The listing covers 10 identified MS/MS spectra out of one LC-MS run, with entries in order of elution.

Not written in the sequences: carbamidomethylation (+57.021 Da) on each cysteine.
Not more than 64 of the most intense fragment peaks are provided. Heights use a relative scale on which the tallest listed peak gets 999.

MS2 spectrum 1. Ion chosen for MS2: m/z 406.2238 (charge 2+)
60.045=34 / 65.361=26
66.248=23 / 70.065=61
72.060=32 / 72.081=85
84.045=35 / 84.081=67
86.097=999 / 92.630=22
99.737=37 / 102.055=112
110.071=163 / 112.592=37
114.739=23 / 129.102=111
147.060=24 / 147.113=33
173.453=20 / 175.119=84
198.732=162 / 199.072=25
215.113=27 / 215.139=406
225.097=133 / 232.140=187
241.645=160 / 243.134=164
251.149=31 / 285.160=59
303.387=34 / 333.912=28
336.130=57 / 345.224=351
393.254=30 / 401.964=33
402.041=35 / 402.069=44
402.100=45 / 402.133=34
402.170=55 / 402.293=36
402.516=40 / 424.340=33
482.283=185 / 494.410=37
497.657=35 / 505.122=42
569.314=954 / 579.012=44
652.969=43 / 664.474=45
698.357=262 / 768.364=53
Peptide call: LESHIGR (prob. 99%)
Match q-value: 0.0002
Peak assignments: 60.045 is S immonium; 84.045 is E-H2O immonium; 86.097 is L/I immonium; 102.055 is E immonium; 110.071 is H immonium; 175.119 is y1; 215.113 is y2-NH3; 215.139 is a2; 225.097 is SH internal; 232.140 is y2; 241.645 is y4++; 243.134 is b2; 251.149 is HI internal; 285.160 is y5++; 345.224 is y3; 482.283 is y4; 569.314 is y5; 698.357 is y6

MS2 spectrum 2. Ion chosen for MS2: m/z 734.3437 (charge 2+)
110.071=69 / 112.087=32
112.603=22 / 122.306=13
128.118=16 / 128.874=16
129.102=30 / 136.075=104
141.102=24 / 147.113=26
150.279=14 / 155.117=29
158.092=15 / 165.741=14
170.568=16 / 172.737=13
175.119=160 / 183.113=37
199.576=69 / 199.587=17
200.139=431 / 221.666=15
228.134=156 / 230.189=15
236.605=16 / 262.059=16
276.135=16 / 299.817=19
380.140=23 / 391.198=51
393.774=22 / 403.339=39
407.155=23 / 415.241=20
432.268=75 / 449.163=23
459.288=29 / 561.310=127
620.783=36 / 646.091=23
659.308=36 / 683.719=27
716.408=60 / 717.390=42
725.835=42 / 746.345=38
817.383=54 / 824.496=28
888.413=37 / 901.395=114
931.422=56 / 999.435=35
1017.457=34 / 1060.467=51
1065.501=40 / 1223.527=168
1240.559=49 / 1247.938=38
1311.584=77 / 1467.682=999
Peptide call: NIYENASDETRR (prob. 90%)
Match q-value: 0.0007
From protein: Putative chaperone binding protein (A0A3Q0KC80)
Peak assignments: 112.087 is R-NH3 immonium; 136.075 is Y immonium; 158.092 is y1-NH3; 175.119 is y1; 200.139 is a2; 228.134 is b2; 391.198 is b3; 407.155 is YEN internal; 415.241 is y3-NH3; 432.268 is y3; 561.310 is y4; 620.783 is y10++; 659.308 is y5-NH3; 725.835 is p-NH3++; 746.345 is y6-NH3; 817.383 is y7-NH3; 931.422 is y8-NH3; 1060.467 is y9-NH3; 1223.527 is y10-NH3; 1240.559 is y10; 1467.682 is p

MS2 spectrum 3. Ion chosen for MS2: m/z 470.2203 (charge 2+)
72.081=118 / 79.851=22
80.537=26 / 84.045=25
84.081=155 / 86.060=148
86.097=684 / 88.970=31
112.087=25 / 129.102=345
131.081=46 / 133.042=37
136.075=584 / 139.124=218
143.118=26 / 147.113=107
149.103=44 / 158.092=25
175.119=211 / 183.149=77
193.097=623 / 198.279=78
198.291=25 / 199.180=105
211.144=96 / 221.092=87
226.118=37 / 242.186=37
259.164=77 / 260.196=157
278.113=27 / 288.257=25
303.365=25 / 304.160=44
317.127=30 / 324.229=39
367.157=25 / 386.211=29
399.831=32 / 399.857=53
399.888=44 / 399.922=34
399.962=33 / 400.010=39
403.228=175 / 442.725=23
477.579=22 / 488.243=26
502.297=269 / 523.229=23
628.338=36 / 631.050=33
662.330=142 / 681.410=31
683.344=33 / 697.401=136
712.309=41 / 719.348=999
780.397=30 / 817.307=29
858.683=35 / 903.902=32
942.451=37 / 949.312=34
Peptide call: GYGCVVER (prob. 99%)
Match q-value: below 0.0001
Peak assignments: 72.081 is V immonium; 84.045 is E-H2O immonium; 112.087 is R-NH3 immonium; 133.042 is C(cam) immonium; 136.075 is Y immonium; 158.092 is y1-NH3; 175.119 is y1; 193.097 is a2; 221.092 is b2; 278.113 is b3; 304.160 is y2; 317.127 is GCV internal; 403.228 is y3; 502.297 is y4; 662.330 is y5; 719.348 is y6

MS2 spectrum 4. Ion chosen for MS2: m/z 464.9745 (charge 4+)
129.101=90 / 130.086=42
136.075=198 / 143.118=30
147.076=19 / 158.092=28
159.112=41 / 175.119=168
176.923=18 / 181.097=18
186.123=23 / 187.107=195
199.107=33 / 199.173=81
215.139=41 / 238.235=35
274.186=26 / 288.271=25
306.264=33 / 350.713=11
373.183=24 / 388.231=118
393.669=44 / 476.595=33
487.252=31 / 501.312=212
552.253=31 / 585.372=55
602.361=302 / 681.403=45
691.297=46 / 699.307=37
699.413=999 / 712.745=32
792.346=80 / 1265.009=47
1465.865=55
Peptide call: NDTRPCYNHPTINVR (prob. 90%)
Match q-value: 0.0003
From protein: Putative 40s ribosomal protein S10 (G4VIL3)
Peak assignments: 136.075 is Y immonium; 158.092 is y1-NH3; 175.119 is y1; 181.097 is PT-H2O internal; 199.107 is PT internal; 215.139 is TI internal; 274.186 is y2; 373.183 is DTR internal; 388.231 is y3; 501.312 is y4; 602.361 is y5; 681.403 is y6-H2O; 699.413 is y6; 792.346 is b13++

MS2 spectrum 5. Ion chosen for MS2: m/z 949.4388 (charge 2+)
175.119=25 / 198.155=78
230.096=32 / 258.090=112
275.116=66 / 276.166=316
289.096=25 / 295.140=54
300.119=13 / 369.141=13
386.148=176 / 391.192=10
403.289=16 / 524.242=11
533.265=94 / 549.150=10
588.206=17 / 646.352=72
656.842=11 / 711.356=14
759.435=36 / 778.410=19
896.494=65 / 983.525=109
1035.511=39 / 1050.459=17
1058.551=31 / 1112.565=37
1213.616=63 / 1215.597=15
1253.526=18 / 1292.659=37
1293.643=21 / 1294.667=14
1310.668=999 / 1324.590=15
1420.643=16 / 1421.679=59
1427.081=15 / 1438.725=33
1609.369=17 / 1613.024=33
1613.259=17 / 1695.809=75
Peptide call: SDPCQPTESHLIAADTR (prob. 99%)
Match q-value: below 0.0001
Peak assignments: 175.119 is y1; 230.096 is PC-CO internal; 258.090 is PC internal; 276.166 is y2; 289.096 is CQ internal; 300.119 is b3; 386.148 is PCQ internal; 391.192 is y3; 533.265 is y5; 588.206 is b5; 646.352 is y6; 711.356 is y13-NH3++; 759.435 is y7; 896.494 is y8; 983.525 is y9; 1112.565 is y10; 1213.616 is y11; 1292.659 is y12-H2O; 1293.643 is y12-NH3; 1310.668 is y12; 1438.725 is y13; 1695.809 is y15

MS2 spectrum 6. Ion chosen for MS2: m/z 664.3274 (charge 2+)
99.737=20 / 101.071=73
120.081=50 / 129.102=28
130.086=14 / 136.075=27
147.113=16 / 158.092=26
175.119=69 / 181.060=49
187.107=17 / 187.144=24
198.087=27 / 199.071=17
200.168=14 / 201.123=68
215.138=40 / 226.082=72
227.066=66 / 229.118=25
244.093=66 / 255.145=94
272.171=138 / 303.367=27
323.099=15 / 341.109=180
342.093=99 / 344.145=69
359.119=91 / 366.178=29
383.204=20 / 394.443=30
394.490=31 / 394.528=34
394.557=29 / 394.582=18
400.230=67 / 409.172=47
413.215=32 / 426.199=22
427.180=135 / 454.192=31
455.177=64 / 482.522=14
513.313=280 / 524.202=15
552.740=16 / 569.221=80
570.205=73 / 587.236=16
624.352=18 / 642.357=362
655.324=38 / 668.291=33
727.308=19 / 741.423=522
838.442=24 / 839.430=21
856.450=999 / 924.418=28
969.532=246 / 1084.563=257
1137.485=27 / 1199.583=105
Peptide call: QDDIDVEIQPR (prob. 99%)
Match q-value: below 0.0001
Peak assignments: 101.071 is a1; 158.092 is y1-NH3; 175.119 is y1; 201.123 is DI-CO internal; 226.082 is b2-H2O; 227.066 is b2-NH3; 229.118 is DI internal; 244.093 is b2; 255.145 is y2-NH3; 272.171 is y2; 341.109 is b3-H2O; 342.093 is b3-NH3; 344.145 is DDI internal; 359.119 is b3; 383.204 is y3-NH3; 400.230 is y3; 454.192 is b4-H2O; 455.177 is b4-NH3; 513.313 is y4; 569.221 is b5-H2O; 570.205 is b5-NH3; 587.236 is b5; 624.352 is y5-H2O; 642.357 is y5; 655.324 is p-H2O++; 668.291 is b6-H2O; 741.423 is y6; 838.442 is y7-H2O; 839.430 is y7-NH3; 856.450 is y7; 969.532 is y8; 1084.563 is y9; 1199.583 is y10

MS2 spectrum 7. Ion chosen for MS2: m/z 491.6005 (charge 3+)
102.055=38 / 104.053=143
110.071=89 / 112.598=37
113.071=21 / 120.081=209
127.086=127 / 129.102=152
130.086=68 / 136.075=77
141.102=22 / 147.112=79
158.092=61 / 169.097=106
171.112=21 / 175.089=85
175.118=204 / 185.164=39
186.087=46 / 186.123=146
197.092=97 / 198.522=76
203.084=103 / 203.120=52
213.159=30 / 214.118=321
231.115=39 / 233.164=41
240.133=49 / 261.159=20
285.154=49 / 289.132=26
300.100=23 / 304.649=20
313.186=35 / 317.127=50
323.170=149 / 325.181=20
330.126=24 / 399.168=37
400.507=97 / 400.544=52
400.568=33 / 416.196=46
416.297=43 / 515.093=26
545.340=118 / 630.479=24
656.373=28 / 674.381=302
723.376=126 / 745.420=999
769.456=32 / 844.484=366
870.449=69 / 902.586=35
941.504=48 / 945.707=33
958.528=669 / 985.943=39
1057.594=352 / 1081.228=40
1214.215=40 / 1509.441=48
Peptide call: VNAMVNVAEELKR (prob. 99%)
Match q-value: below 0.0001
From protein: Spectrin beta chain (A0A3Q0KNV9)
Peak assignments: 102.055 is E immonium; 104.053 is M immonium; 158.092 is y1-NH3; 171.112 is VA internal; 175.089 is AM-CO internal; 175.118 is y1; 186.087 is NA internal; 186.123 is a2; 197.092 is b2-NH3; 203.084 is AM internal; 203.120 is MV-CO internal; 214.118 is b2; 231.115 is MV internal; 285.154 is b3; 313.186 is VNV internal; 317.127 is NAM internal; 330.126 is AEE internal; 399.168 is b4-NH3; 416.196 is b4; 416.297 is y3; 545.340 is y4; 656.373 is y5-H2O; 674.381 is y5; 745.420 is y6; 844.484 is y7; 941.504 is y8-NH3; 958.528 is y8; 1057.594 is y9

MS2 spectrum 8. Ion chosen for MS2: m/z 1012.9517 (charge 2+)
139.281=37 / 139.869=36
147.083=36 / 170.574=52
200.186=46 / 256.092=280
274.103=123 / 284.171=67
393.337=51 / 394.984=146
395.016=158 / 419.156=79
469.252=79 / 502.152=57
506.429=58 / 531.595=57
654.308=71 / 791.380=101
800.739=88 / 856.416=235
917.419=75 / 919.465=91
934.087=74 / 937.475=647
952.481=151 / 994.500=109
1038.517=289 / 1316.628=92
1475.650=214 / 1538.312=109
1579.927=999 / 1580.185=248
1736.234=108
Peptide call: DGTYICNYTPLEEGQHK (prob. 90%)
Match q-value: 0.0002
Peak assignments: 256.092 is b3-H2O; 274.103 is b3; 284.171 is y2; 419.156 is b4-H2O; 469.252 is y4; 654.308 is PLEEGQ internal; 919.465 is y8-H2O; 937.475 is y8; 1038.517 is y9; 1475.650 is y12

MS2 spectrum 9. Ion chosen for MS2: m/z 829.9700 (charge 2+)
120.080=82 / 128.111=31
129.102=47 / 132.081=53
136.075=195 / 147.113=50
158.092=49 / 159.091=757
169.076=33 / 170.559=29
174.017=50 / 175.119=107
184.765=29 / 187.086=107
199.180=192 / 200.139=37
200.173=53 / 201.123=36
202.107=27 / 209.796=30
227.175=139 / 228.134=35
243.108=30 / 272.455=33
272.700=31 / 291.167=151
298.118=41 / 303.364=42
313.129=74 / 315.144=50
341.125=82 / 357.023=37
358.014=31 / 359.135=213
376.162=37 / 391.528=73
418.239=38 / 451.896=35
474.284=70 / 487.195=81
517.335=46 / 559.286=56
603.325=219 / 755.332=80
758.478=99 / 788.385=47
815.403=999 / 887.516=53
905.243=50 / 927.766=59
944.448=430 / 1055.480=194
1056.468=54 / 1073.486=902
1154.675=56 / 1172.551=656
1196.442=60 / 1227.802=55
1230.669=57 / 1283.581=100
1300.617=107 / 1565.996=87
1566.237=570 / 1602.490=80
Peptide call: ILYDGPLEIQLISGK (prob. 90%)
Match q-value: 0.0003
From protein: Titin (A0A5K4F423)
Peak assignments: 129.102 is y1-H2O; 136.075 is Y immonium; 147.113 is y1; 199.180 is a2; 227.175 is b2; 291.167 is y3; 517.335 is y5; 758.478 is y7; 887.516 is y8; 1154.675 is y11
Another precursor seems to contribute: DGWQVEEPDEWLR/2 at m/z 829.87, with 175.119 is y1; 359.135 is b3; 474.284 is y3; 487.195 is b4; 603.325 is y4; 815.403 is y6; 944.448 is y7; 1073.486 is y8; 1172.551 is y9; 1300.617 is y10

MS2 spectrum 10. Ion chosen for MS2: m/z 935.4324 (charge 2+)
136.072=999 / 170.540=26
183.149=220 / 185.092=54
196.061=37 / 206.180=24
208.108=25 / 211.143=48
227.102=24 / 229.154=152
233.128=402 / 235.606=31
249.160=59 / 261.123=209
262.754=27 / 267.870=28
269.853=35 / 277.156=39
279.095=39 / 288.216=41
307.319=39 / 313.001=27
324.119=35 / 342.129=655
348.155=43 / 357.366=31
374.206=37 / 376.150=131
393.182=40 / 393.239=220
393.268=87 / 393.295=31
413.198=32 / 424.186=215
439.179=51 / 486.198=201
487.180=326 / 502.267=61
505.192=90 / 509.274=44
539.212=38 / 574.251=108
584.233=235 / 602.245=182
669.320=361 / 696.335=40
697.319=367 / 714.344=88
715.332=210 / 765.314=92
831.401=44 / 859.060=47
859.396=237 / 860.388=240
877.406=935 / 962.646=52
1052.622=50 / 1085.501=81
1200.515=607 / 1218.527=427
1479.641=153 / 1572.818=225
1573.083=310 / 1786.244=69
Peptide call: QPYDPIYPEDPYYLP (prob. 90%)
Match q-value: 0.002
From protein: DIF_9 (Q1WMM8)
Peak assignments: 208.108 is b2-H2O; 211.143 is y2-H2O; 229.154 is y2; 324.119 is PED-H2O internal; 342.129 is PED internal; 374.206 is y3-H2O; 376.150 is PYD internal; 424.186 is PYY internal; 439.179 is PEDP internal; 486.198 is b4-H2O; 487.180 is b4-NH3; 505.192 is YPED internal; 539.212 is DPYY internal; 584.233 is b5-NH3; 602.245 is PEDPY internal; 696.335 is b6-H2O; 697.319 is b6-NH3; 714.344 is b6; 715.332 is PIYPED internal; 765.314 is PEDPYY internal; 859.396 is b7-H2O; 860.388 is b7-NH3; 877.406 is b7; 1085.501 is b9-H2O; 1200.515 is b10-H2O; 1218.527 is b10

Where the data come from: Species of origin: Schistosoma mansoni. Experimental condition: material: esophageal fragment of adult worm; time: adult, 45 days after mouse infection. Digested with trypsin. Instrument of acquisition: Q Exactive HF.